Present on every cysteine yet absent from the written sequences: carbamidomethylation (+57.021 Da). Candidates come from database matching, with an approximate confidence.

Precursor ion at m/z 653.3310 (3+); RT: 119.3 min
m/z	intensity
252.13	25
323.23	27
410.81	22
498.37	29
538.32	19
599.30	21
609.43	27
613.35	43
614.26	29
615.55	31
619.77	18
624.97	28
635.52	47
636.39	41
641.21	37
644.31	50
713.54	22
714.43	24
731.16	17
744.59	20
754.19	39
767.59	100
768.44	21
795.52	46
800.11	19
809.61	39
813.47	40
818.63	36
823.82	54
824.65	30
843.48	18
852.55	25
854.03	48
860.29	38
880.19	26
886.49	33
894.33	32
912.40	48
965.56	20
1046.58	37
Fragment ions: 252.13 (y2) | 323.23 (y3) | 599.30 (y5) | 713.54 (y6) | 860.29 (y7) | 1046.58 (y9) | 880.19 (y16²⁺) | 613.35 (b6) | 714.43 (b7) | 813.47 (b8) | 912.40 (b9) | 754.19 (b14²⁺) | 818.63 (b15²⁺) | 854.03 (b16²⁺) | 843.48 (y7-NH3) | 809.61 (b15-H2O²⁺)
Best candidate: AQENGLTVVDAFNFEAPK[+8.0142] 99%
Elemental formula: C81[13C]6H132N20[15N]2O29
Monoisotopic mass: 1956.9673 Da
Explained intensity: 40%
Backbone bonds with an ion: 11 of 17
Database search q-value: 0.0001
Organism: Staphylococcus aureus
Neutral mass: 1956.971 Da

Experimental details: The sample was obtained from Staphylococcus aureus subsp. aureus str. Newman. Protein digestion was performed with trypsin. Precursor fragmentation: CID. Fragment m/z values are accurate only to about 0.5.